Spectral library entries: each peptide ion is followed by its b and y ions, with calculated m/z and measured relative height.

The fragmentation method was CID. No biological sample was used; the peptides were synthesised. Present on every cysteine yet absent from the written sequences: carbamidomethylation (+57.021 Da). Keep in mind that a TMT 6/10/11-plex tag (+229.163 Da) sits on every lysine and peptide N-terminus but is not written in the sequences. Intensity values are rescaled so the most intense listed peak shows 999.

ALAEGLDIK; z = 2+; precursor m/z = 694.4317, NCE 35
301.207	200	b1
359.239	83	y4^2
376.276	150	y1
387.750	100	y5^2
414.291	200	b2
485.328	183	b3
487.790	333	y7^2
489.360	916	y2
544.332	33	y8^2
604.387	150	y3
614.371	866	b4
671.393	666	b5
717.471	83	y4
774.492	233	y5
784.477	117	b6
899.504	999	b7
903.535	117	y6
974.572	200	y7
1012.588	133	b8
1087.656	133	y8

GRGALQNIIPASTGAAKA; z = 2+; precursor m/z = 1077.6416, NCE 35
443.293	20	b2
447.313	70	y2
518.350	60	y3
571.351	10	b4
576.856	10	b9^2
589.387	30	y4
646.409	70	y5
684.435	30	b5
747.456	70	y6
812.494	40	b6
818.970	10	b15^2
834.488	110	y7
854.489	20	b16^2
905.525	40	y8
926.537	80	b7
1002.578	999	y9
1033.118	250	b17^2
1039.621	160	b8
1115.662	140	y10
1152.705	679	b9
1228.746	40	y11
1249.758	10	b10
1320.795	60	b11
1342.789	40	y12
1407.827	30	b12
1470.848	20	y13
1508.875	30	b13
1565.896	20	b14
1583.932	10	y14
1636.933	40	b15
1707.970	70	b16
1711.990	20	y16

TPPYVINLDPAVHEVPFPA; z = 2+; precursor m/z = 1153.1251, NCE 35
334.176	10	y3
431.229	30	y4
530.297	20	y5
589.796	20	y11^2
659.340	20	y6
688.387	30	b4
787.455	60	b5
796.399	80	y7
809.435	40	y15^2
823.959	40	b13^2
888.480	430	b14^2
890.967	10	y16^2
895.467	110	y8
900.539	110	b6
938.014	769	b15^2
939.493	50	y17^2
966.504	330	y9
986.541	110	b16^2
988.020	150	y18^2
1014.582	130	b7
1060.075	999	b17^2
1063.557	400	y10
1108.601	500	b18^2
1127.666	90	b8
1178.584	10	y11
1242.693	490	b9
1339.746	20	b10
1405.711	20	y13
1410.783	40	b11
1509.851	120	b12
1518.795	10	y14
1646.910	30	b13
1775.953	40	b14
1875.021	50	b15
1975.032	60	y18

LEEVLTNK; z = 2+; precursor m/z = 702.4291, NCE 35
343.254	240	b1
352.729	10	y4^2
376.276	490	y1
402.263	30	y5^2
472.297	400	b2
490.319	390	y2
531.306	20	y7^2
591.366	569	y3
601.339	999	b3
704.450	10	y4
803.519	410	y5
813.492	440	b5
914.540	270	b6
932.561	390	y6
1028.583	230	b7
1061.604	410	y7